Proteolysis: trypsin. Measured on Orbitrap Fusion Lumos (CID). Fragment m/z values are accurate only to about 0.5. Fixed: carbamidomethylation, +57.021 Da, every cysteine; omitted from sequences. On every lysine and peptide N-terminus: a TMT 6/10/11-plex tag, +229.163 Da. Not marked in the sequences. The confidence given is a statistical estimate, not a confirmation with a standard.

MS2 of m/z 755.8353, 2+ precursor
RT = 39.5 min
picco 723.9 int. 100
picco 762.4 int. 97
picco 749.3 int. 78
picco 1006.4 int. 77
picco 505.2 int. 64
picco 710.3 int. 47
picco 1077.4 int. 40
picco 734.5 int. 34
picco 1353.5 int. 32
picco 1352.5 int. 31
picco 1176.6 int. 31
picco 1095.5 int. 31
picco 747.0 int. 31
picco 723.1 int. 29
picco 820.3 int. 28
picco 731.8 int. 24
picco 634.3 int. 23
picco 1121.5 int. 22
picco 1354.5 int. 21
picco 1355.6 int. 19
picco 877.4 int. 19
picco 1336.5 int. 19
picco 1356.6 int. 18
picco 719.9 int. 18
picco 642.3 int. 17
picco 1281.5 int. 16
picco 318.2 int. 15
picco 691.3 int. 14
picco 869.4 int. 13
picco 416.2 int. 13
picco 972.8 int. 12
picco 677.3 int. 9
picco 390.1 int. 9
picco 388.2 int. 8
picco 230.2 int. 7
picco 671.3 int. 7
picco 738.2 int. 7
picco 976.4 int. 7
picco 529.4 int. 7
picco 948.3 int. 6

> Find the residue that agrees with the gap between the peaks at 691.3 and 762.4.
Peak-to-peak difference 71.1; matches alanine (A), residue mass 71.0.

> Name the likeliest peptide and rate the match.
CDEDAWAVCR
Estimated confidence: 0.99

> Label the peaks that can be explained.
318.2 y2-NH3; 390.1 b1; 416.2 y3-H2O; 505.2 y4 or b2; 634.3 b3; 691.3 y5; 747.0 parent-H2O++; 749.3 b4; 762.4 y6; 820.3 b5; 877.4 y7; 1006.4 y8; 1077.4 b7; 1121.5 y9; 1176.6 b8; 1336.5 b9

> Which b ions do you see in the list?
b1, b3, b4, b5, b7, b8 and b9.